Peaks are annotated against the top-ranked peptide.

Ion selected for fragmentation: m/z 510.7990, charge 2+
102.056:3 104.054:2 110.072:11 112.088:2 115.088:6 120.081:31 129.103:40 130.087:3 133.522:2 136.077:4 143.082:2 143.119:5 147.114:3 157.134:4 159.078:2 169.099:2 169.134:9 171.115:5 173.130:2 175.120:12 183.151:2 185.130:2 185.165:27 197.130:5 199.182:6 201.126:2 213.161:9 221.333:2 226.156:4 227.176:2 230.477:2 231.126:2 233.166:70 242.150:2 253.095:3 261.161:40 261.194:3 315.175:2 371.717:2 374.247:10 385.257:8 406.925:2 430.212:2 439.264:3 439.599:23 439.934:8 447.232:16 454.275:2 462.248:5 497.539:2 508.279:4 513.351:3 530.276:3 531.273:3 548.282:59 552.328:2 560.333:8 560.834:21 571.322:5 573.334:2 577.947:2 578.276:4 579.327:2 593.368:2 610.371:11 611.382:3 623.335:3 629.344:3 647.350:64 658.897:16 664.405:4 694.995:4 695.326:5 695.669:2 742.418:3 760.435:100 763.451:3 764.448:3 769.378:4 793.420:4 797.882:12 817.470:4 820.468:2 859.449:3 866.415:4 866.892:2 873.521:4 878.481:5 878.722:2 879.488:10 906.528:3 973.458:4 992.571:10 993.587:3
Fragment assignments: 175.12 [y(1) +R]; 447.23 [y(4) +GTN]; 548.28 [y(5) +T]; 647.35 [y(6) +V]; 760.44 [y(7) +I]; 873.52 [y(8) +I]; 261.16 [b(2) +FI]; 374.25 [b(3) +I]; 530.28 [y(5)-H2O]; 629.34 [y(6)-H2O]; 315.18 [y(6)-H2O++]; 742.42 [y(7)-H2O]; 371.72 [y(7)-H2O++]; 233.17 [a(2)]; 159.08 [internal-TG]; 173.13 [internal-VT-CO]; 199.18 [internal-II-CO]; 201.13 [internal-VT]; 227.18 [internal-II]; 112.09 [R-NH3 immonium]; 120.08 [F immonium]
Best match: FIIVTGTNR (0.99)
PTMs: none
Precursor mass error: +6.9 ppm
Share of listed intensity explained: 52%
Cleavages seen: 6 of 8
Protein: Nitroreductase family (DEACI_1603, A0A8S0X4P0)
Location: 45-53
Organism: Acididesulfobacillus acetoxydans
Measured neutral mass: 1019.583 Da
Order not fixed by the main ion series: G6-N8
Looks chimeric with: LVPVKLDSYKPLR/3 at m/z 509.98, with 213.16 [b(2)]; 385.26 [y(3)]; 513.35 [y(4)]; 763.45 [y(6)]; 878.48 [y(7)]

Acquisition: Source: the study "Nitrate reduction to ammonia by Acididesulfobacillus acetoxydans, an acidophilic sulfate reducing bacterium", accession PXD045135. Taxonomy: Acididesulfobacillus acetoxydans. Sample conditions: strain: DSM 29876; material: cells; medium: anoxic basal medium with glycerol and yeast extract; time: mid-exponential phase; treatment: nitrate as electron acceptor (20 mM nitrate). Protein cleavage by trypsin. Fragmentation: HCD; instrument: Orbitrap Exploris 480.